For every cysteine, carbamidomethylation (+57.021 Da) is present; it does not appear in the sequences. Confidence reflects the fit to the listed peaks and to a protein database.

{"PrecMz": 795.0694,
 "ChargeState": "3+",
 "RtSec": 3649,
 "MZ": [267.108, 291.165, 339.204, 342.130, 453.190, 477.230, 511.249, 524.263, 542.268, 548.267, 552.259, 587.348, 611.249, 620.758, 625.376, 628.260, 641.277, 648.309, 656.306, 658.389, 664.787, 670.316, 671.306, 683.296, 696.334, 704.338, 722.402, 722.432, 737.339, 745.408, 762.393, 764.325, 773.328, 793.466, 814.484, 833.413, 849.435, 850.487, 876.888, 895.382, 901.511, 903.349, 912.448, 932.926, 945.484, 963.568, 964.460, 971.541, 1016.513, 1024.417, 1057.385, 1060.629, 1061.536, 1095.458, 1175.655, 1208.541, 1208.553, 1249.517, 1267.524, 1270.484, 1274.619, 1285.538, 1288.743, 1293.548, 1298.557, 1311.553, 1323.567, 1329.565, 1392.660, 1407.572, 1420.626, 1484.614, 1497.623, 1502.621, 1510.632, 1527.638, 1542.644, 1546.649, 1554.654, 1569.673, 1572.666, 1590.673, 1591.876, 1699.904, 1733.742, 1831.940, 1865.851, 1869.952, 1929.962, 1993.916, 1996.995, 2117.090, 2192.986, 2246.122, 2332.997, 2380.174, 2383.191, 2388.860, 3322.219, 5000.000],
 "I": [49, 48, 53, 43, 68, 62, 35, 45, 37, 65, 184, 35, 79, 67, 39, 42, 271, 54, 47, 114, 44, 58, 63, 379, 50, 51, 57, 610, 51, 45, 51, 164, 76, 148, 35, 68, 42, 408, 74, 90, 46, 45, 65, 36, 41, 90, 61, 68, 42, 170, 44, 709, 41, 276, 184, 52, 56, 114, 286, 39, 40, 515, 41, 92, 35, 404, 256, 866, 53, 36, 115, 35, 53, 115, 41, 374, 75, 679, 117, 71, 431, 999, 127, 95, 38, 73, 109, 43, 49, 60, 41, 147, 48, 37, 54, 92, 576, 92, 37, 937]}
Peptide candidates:
#1 HEWVMPDEALDPIGAPPRPQK - 0.99
Formula: C107H163N29O31S | Monoisotopic mass: 2382.1791 Da | Explained intensity: 35% | Cleavages seen: 15 of 20 | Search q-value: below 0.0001 | Order taken from the database: P6-D7, P17-K21
Annotated peaks:
625.38 y5+
722.43 y6+
793.47 y7+
850.49 y8+
963.57 y9+
1060.63 y10+
1175.66 y11+
1288.74 y12+
1831.94 y17+
2117.09 y19+
2246.12 y20+
267.11 b2+
453.19 b3+
552.26 b4+
683.30 b5+
895.38 b7+
1024.42 b8+
1095.46 b9+
1208.54 b10+
1323.57 b11+
1420.63 b12+
524.26 a4+
2383.19 precursor+
339.20 internal PIGA
342.13 internal PDE
641.28 internal PDEALD

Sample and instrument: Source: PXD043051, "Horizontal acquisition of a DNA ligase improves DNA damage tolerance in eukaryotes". organism=Adineta vaga. Experimental condition: material: whole animal soluble protein extract. The proteins were cleaved with trypsin. The mass spectrometer was timsTOF Pro.